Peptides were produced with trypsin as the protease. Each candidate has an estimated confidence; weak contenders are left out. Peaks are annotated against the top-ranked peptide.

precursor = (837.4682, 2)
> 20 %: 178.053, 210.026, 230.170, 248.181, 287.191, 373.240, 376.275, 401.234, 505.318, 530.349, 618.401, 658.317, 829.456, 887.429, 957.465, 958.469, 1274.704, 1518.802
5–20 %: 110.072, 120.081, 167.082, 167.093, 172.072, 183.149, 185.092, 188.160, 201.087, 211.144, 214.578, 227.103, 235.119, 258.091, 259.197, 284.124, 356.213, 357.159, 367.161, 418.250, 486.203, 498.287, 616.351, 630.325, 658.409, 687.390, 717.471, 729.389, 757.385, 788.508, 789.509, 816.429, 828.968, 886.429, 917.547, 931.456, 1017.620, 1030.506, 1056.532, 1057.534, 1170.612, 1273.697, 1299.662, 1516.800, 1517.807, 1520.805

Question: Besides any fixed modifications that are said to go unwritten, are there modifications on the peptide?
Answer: Yes, as follows: a TMT 6/10/11-plex tag on the N-terminus, carbamidomethylation on C4 and a TMT 6/10/11-plex tag on K11.

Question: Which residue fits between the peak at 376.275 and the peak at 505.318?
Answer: Here the gap is 129.043, a match for glutamate (E) with its residue mass of 129.043.

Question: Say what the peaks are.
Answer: 230.170 -> whole tag, 259.197 -> a1, 287.191 -> b1, 357.159 -> int(PC(cam)V), 373.240 -> a2, 376.275 -> y1, 401.234 -> b2, 486.203 -> int(PC(cam)VE), 498.287 -> b3, 505.318 -> y2, 618.401 -> y3, 630.325 -> a4, 658.317 -> b4, 717.471 -> y4, 729.389 -> a5, 757.385 -> b5, 788.508 -> y5, 886.429 -> b6, 917.547 -> y6, 957.465 -> b7, 1056.532 -> b8, 1273.697 -> y9

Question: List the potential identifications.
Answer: {"(tmt)-GNPC(cam)VEAVLEK(tmt)": "99%"}